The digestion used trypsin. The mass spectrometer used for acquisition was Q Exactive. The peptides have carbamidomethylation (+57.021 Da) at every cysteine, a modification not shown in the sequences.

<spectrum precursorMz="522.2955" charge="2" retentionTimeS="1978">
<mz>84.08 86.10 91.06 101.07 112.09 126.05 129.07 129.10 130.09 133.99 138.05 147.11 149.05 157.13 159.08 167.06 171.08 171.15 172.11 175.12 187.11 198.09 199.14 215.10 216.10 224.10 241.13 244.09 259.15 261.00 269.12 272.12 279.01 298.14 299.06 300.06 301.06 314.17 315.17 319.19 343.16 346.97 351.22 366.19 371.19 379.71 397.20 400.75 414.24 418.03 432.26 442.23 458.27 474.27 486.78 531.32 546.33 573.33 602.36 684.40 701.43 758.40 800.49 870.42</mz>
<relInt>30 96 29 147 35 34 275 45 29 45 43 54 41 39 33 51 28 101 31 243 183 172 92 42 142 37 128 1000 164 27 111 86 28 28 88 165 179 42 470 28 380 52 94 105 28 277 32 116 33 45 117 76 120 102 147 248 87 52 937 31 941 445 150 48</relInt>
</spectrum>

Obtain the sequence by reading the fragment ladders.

In neutral form, the 2+ precursor at m/z 522.2955 has a mass of 1042.576 Da.

The y series goes from the C-terminus, and its starting value is water plus a proton (19.018):
y1 147.11: +128.09 = K
y3 432.26: +285.15 = a gap that could be E + R, or V + W
y4 531.32: +99.06 = V
y5 602.36: +71.04 = A
y6 701.43: +99.07 = V
y7 800.49: +99.06 = V
From the last y ion to the whole peptide (MH+): 243.09 = a gap that could be D + Q, or E + N, or G + W

b ladder, starting at 1.007 for a proton, read from the N-terminus:
b? 129.07: +128.06 = a gap that could be Q, or A + G
b? 244.09: +115.02 = D
b? 343.16: +99.07 = V
b? 442.23: +99.07 = V

What the steps support is [128.06 Da]DVVAV[285.15 Da]K; they leave the rest open.

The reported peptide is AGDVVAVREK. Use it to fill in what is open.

128.06: AG, 128.059 by calculation
285.15: RE, 285.144 by calculation
Peptide mass: 1042.577 Da (calculated).

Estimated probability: 0.99
Ions assigned:
84.08	imm(K-NH3)
101.07	a2
112.09	imm(R-NH3)
129.07	b2
129.10	y1-H2O
130.09	y1-NH3
147.11	y1
171.15	VV-CO internal
187.11	DV-CO internal
199.14	VV internal
215.10	DV internal
216.10	a3
244.09	b3
272.12	GDV internal
314.17	DVV internal
315.17	a4
343.16	b4
351.22	y6++
371.19	GDVV internal
400.75	y7++
432.26	y3
442.23	b5
458.27	y8++
486.78	y9++
531.32	y4
602.36	y5
684.40	y6-NH3
701.43	y6
800.49	y7